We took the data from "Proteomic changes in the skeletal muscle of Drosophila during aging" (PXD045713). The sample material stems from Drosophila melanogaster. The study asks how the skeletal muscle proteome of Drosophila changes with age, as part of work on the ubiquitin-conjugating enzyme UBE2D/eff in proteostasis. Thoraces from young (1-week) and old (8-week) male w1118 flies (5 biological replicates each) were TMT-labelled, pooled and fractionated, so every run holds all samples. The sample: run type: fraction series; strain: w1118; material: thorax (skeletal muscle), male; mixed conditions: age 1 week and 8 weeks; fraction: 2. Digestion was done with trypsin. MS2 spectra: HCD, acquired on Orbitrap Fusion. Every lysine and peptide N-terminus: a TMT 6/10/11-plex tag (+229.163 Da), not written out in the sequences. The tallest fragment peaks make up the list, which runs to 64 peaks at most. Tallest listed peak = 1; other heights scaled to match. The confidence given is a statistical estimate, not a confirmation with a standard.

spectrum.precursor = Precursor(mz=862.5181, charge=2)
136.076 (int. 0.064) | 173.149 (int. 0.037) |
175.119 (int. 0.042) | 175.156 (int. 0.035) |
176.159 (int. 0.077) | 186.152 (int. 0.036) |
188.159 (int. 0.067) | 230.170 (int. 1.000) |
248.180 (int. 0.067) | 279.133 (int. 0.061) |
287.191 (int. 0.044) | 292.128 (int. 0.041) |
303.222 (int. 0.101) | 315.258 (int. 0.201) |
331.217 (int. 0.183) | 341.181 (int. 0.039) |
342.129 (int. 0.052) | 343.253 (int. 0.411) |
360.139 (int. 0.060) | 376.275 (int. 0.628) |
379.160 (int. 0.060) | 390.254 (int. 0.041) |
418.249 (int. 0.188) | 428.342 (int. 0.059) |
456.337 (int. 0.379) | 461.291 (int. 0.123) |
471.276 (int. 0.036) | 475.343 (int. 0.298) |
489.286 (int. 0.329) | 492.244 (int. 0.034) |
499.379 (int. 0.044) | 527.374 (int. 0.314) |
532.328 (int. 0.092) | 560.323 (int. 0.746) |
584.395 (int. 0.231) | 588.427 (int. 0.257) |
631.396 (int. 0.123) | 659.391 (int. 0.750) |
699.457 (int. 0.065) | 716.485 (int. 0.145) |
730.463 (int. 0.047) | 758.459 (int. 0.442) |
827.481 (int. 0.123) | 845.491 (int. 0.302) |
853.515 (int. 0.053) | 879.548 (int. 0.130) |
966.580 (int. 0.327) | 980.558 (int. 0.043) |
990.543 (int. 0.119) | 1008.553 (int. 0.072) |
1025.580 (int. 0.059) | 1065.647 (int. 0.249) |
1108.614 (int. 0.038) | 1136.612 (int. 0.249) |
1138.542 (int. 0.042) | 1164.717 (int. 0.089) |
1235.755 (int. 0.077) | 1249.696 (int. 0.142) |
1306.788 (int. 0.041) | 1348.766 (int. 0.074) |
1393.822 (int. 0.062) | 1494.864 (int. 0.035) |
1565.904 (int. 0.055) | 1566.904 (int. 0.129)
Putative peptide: TSAAVVSYQLVK 99%
Formula: C73[13C]8H136N16[15N]2O22 | Calculated monoisotopic mass: 1723.0286 Da | Error: -4.0 ppm | Backbone bonds with an ion: 11 of 11 | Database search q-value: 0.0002 | Species: Drosophila melanogaster | Order not shown by the fragments: none
Peaks accounted for:
230.170: cleaved tag
659.391: b5
560.323: b4
376.275: y1
758.459: b6
489.286: b3
966.580: y6
845.491: b7
475.343: y2
588.427: y3
1136.612: b9
1065.647: y7
418.249: b2
331.217: b1
716.485: y4
1249.696: b10
879.548: y5
461.291: a3
827.481: b7-H2O
631.396: a5
990.543: b8-H2O
303.222: a1
532.328: a4
1164.717: y8
1235.755: y9
1348.766: b11
1008.553: b8
699.457: y4-NH3
136.076: imm(Y)
1393.822: y11
379.160: int(SYQ)
853.515: p-H2O++
730.463: a6
980.558: a8
292.128: int(YQ)
390.254: a2
1306.788: y10
1108.614: a9
471.276: b3-H2O
492.244: int(SYQL)